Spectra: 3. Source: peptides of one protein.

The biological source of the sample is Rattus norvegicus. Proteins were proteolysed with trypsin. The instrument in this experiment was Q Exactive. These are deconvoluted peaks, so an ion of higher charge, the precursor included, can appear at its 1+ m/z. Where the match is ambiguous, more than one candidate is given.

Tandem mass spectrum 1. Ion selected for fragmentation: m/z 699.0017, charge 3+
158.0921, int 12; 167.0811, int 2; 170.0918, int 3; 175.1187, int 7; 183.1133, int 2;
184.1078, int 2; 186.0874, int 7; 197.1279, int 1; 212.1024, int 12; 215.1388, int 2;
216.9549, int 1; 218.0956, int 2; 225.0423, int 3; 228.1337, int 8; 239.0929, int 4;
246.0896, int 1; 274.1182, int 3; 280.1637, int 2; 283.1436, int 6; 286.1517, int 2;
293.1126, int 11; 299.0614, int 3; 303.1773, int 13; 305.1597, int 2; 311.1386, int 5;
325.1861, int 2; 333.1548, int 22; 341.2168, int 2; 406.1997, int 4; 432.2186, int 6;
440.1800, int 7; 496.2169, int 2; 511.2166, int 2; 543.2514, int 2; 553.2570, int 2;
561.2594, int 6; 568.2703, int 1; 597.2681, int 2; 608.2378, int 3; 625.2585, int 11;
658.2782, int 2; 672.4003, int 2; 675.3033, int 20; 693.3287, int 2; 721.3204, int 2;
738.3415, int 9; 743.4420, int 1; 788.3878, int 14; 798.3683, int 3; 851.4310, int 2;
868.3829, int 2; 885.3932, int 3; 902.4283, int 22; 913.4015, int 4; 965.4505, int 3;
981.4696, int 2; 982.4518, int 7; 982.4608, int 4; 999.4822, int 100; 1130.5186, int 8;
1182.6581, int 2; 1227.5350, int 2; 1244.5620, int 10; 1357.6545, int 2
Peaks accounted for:
| m/z | ion |
|---|---|
| 999.4822 | y8 |
| 333.1548 | b3 |
| 902.4283 | y7 |
| 675.3033 | y5 |
| 788.3878 | y6 |
| 303.1773 | y2 |
| 212.1024 | internal-PN |
| 158.0921 | a2 |
| 293.1126 | internal-YE |
| 625.2585 | b5 |
| 1244.5620 | y10 |
| 738.3415 | b6 |
| 228.1337 | internal-LN |
| 1130.5186 | y9 |
| 175.1187 | y1 |
| 186.0874 | b2 |
| 440.1800 | internal-FYE |
| 432.2186 | y3 |
| 283.1436 | internal-FY-CO |
| 561.2594 | y4 |
| 311.1386 | internal-FY |
| 982.4608 | y8-NH3 |
| 608.2378 | b5-NH3 |
| 885.3932 | y7-NH3 |
| 658.2782 | y5-NH3 |
| 511.2166 | internal-AFYE |
| 1357.6545 | y11 |
| 325.1861 | internal-PNL |
| 543.2514 | y4-H2O |
| 286.1517 | y2-NH3 |
| 496.2169 | b4 |
| 341.2168 | internal-ILN |
| 1227.5350 | y10-NH3 |
| 305.1597 | a3 |
| 597.2681 | a5 |
| 981.4696 | y8-H2O |
| 851.4310 | b7 |
| 693.3287 | parent-NH3+++ |
| 721.3204 | b6-NH3 |
| 218.0956 | internal-NM-CO |
| 184.1078 | internal-PN-CO |
| 568.2703 | internal-PNLNE |
| 246.0896 | internal-NM |
Putative peptide: NAFYEILNMPNLNEEQR
Certainty: 99%

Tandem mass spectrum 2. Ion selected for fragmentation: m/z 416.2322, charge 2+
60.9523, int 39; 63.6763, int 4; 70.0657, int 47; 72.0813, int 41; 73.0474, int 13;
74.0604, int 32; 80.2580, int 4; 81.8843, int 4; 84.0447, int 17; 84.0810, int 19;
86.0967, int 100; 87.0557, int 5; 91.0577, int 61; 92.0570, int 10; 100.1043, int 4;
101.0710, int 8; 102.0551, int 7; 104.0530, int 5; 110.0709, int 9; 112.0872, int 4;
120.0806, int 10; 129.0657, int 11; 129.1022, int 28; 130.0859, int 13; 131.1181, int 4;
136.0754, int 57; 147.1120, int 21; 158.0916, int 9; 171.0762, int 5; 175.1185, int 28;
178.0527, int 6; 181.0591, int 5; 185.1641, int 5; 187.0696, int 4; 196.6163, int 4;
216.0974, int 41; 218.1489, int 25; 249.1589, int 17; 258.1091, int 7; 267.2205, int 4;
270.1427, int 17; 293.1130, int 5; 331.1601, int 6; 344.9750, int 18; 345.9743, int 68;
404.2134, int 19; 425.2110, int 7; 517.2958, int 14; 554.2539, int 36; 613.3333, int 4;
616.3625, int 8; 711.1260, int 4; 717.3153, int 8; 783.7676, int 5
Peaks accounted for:
| m/z | ion |
|---|---|
| 86.0967 | Imm-L/I |
| 72.0813 | Imm-V |
| 216.0974 | b2 |
| 74.0604 | a1 |
| 129.1022 | y1-H2O |
| 218.1489 | y2 |
| 147.1120 | y1 |
| 404.2134 | y4 |
| 84.0810 | Imm-K-NH3 |
| 84.0447 | Imm-E-H2O |
| 517.2958 | y5 |
| 130.0859 | y1-NH3 |
| 616.3625 | y6 |
| 258.1091 | internal-GEA |
| 102.0551 | Imm-E |
| 87.0557 | Imm-N |
Putative peptide: TNVLGEAK
Certainty: 98%

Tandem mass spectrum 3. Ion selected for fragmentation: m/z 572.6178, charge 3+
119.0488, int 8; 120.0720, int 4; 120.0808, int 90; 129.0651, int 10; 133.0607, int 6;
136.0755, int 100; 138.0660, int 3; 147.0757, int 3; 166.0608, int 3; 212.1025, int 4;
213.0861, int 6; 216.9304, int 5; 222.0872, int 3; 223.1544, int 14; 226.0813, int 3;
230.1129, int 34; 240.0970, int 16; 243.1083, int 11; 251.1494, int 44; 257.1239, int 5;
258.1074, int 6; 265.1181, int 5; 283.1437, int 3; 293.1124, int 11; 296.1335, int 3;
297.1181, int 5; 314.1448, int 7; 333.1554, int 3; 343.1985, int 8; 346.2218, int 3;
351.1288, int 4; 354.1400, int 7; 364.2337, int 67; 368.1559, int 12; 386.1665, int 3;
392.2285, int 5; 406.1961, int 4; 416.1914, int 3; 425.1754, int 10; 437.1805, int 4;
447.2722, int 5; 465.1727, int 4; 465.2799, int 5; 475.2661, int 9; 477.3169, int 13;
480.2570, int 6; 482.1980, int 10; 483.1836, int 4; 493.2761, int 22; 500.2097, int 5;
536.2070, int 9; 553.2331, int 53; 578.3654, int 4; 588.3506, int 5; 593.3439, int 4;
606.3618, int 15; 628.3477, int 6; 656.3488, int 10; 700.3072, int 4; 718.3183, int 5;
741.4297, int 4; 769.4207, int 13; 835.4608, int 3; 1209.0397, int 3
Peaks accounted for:
| m/z | ion |
|---|---|
| 136.0755 | Imm-Y |
| 120.0808 | Imm-F |
| 364.2337 | internal-ILH |
| 553.2331 | b5-H2O |
| 251.1494 | internal-LH |
| 230.1129 | y2 |
| 493.2761 | internal-EILH |
| 240.0970 | b2-H2O |
| 223.1544 | internal-LH-CO |
| 477.3169 | internal-ILHL |
| 368.1559 | b3-H2O |
| 243.1083 | internal-QN |
| 293.1124 | internal-YE |
| 482.1980 | b4-H2O |
| 343.1985 | y3 |
| 314.1448 | internal-QNA |
| 213.0861 | y2-NH3 |
| 133.0607 | y1 |
| 258.1074 | b2 |
| 480.2570 | y4 |
| 500.2097 | b4 |
| 265.1181 | internal-YE-CO |
| 257.1239 | internal-QQ |
| 718.3183 | b6 |
| 593.3439 | y5 |
| 700.3072 | b6-H2O |
| 212.1025 | y2-H2O |
| 406.1961 | internal-YEI |
| 483.1836 | b4-NH3 |
| 835.4608 | y7 |
| 386.1665 | b3 |
| 333.1554 | internal-NAF |
Putative peptide: EQQNAFYEILHLPN
Certainty: 99%

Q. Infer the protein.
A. Immunoglobulin G-binding protein A (spa, P38507, Staphylococcus aureus).

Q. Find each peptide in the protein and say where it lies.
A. TNVLGEAK (137-144), NAFYEILNMPNLNEEQR (164-180), EQQNAFYEILHLPN (219-232).

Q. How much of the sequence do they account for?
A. 39 of 508 residues covered (8%).